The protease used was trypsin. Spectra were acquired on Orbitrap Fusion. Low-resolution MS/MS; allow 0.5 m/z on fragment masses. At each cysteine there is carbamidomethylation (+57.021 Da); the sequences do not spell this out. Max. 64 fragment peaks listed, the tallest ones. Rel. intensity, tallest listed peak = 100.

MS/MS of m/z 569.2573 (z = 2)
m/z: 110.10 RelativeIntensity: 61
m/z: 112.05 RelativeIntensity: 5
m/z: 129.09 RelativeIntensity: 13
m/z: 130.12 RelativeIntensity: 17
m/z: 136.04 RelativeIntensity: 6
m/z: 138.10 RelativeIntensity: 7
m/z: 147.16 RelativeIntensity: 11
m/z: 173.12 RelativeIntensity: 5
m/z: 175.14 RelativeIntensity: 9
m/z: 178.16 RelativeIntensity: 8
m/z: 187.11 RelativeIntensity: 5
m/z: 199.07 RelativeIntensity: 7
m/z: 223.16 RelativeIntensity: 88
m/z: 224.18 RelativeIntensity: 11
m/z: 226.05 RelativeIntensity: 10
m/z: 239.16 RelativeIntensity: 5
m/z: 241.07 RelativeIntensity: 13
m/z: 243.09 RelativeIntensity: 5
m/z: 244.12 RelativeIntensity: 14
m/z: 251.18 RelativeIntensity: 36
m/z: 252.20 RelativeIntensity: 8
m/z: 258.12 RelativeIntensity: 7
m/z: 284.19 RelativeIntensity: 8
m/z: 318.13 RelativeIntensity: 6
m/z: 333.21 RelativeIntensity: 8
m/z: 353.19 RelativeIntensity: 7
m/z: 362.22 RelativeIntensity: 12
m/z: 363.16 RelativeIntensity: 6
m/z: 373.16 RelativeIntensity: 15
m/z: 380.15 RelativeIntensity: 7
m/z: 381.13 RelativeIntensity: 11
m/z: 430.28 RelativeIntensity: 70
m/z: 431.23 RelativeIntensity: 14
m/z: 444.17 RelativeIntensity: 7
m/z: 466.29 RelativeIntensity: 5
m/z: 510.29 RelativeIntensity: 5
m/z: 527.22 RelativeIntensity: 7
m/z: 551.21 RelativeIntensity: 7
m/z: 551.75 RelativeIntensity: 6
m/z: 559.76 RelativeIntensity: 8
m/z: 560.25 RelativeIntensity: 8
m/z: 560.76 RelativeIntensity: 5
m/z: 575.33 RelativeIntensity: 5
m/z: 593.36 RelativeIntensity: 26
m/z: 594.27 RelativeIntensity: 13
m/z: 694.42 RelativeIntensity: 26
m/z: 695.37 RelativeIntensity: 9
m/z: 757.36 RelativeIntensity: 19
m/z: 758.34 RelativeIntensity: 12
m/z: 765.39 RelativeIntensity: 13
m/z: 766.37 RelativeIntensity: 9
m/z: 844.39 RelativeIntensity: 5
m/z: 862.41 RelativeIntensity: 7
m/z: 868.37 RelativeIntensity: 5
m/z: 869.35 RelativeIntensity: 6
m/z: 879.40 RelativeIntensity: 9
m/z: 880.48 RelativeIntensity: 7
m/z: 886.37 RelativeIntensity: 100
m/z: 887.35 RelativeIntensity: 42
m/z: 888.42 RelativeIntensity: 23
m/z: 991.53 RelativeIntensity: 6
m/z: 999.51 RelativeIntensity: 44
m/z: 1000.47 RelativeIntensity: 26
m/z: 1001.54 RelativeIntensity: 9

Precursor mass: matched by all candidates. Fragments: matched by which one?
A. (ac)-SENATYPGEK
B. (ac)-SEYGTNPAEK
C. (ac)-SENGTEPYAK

Pick A, (ac)-SENATYPGEK. b and y ions matched in the spectrum: 12 for A, 7 for B and 9 for C.

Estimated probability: 99%
Peak assignments: y1-H2O 129.09, b1 130.12, immonium Y 136.04, y1 147.16, b2-H2O 241.07, y2-H2O 258.12, y3 333.21, b3 373.16, y4 430.28, y4 isotope 431.23, b4 444.17, b5-H2O 527.22, parent-H2O 2+ 560.25, y5-H2O 575.33, y5 593.36, y5 isotope 594.27, y6 694.42, y6 isotope 695.37, y7 765.39, b8-H2O 844.39, y8 879.40